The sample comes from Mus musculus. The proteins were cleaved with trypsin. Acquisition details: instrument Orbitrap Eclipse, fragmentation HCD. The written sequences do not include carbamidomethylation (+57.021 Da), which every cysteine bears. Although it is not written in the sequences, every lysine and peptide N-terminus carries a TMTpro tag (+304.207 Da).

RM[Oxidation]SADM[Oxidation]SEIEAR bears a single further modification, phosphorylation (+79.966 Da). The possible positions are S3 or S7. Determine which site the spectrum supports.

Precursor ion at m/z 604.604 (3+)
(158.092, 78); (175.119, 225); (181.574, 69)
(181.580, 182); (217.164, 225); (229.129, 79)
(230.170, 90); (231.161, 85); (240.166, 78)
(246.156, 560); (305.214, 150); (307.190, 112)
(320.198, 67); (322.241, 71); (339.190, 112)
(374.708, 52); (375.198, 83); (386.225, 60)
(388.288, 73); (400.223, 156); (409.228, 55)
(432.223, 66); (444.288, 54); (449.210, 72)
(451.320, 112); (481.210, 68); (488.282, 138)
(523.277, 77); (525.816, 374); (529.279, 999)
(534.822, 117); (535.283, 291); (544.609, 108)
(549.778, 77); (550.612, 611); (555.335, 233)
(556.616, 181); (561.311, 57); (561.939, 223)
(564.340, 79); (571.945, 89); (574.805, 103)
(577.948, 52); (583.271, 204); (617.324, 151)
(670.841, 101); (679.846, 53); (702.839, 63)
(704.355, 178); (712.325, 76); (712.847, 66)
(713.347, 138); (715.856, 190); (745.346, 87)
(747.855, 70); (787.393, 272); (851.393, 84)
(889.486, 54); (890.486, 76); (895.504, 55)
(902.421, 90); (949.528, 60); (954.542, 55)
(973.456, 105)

For b5^2+ at 481.210, y6 at 704.355 and y7 at 851.393, S3 gives a match and placement on S7 gives none. RM[Oxidation]S[Phospho]ADM[Oxidation]SEIEAR, with S3 as the site.

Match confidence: secure
Peak assignments: y2 = 246.156, y7-64 = 787.393, y1 = 175.119, prec-64^3+ = 583.271, y6 = 704.355, y5 = 617.324, cleaved tag = 305.214, y4 = 488.282, b3-98^2+ = 339.190, y9-64 = 973.456, y8-64 = 902.421, prec-98^3+ = 571.945, b1^2+ = 231.161, y7 = 851.393, y3 = 375.198, y2-17 = 229.129, y1-17 = 158.092, b5^2+ = 481.210, b5-98^2+ = 432.223, b4-98^2+ = 374.708